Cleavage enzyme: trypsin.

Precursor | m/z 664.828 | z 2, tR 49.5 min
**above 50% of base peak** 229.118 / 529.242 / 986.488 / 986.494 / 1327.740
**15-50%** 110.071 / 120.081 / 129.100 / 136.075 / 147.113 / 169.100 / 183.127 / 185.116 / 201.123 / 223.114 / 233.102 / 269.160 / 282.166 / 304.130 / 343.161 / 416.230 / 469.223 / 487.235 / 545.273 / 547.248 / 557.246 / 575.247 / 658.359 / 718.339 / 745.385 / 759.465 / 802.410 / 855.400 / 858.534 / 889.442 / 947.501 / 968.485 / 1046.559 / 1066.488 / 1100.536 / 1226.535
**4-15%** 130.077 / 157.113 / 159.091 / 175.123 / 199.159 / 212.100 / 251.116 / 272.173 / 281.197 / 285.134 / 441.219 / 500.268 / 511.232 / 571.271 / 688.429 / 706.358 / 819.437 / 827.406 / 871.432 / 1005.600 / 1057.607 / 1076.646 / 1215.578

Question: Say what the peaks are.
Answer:
- 269.16: y2
- 416.23: y3
- 545.27: y4
- 658.36: y5
- 745.39: y6
- 802.41: y7
- 889.44: y8
- 986.49: y9
- 1100.54: y10
- 1215.58: y11
- 229.12: b2
- 343.16: b3
- 871.43: y8-H2O
- 968.49: y9-H2O
- 201.12: a2
- 571.27: int. PSGSLE
- 110.07: immonium H
- 120.08: immonium F

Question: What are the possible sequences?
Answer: LDNPSGSLEFHL - confident

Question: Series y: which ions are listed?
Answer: y2, y3, y4, y5, y6, y7, y8, y9, y10 and y11.

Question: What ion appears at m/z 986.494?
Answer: That's y9 at m/z 986.494, in other words the last 9 residues (PSGSLEFHL), charge 1+.